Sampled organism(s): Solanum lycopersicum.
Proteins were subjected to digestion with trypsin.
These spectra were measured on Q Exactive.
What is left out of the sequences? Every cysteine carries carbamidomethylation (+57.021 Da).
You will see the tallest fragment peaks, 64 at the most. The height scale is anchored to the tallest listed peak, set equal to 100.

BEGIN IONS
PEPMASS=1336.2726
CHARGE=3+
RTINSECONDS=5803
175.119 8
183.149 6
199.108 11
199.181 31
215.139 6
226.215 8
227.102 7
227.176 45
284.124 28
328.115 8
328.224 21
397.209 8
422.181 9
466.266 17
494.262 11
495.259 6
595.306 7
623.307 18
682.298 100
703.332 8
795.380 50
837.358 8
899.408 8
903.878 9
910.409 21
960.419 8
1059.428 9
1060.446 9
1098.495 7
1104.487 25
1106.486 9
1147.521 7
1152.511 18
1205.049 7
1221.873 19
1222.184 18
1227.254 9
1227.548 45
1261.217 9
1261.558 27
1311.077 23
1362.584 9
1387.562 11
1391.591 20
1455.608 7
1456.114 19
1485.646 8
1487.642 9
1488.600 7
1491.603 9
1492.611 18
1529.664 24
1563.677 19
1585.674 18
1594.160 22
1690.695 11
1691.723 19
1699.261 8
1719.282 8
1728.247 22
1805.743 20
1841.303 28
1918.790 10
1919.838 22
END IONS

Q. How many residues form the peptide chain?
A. 34 amino acid residues.

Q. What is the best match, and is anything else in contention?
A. LITPEGPIEFECPDDVYILDQAEEEGHDLPYSCR [almost certain]

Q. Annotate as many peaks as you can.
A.
175.119 y1
422.181 y3
682.298 y5
795.380 y6
910.409 y7
1104.487 y9
1362.584 y11
1491.603 y12
1690.695 y14
1805.743 y15
1147.521 y19^2
1205.049 y20^2
1311.077 y22^2
1455.608 y24^2
227.176 b2
328.224 b3
284.124 y4-H2O^2
837.358 y14-NH3^2
199.181 a2
199.108 internal TP
215.139 internal IT
227.102 internal PE
328.115 internal PDD
397.209 internal EGPI
494.262 internal PEGPI
623.307 internal PEGPIE
703.332 internal PDDVYI
1456.114 y24^2 M+1

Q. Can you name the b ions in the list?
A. b2 and b3.

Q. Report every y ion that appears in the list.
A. y1, y3, y5, y6, y7, y9, y11, y12, y14, y15, y19, y20, y22 and y24.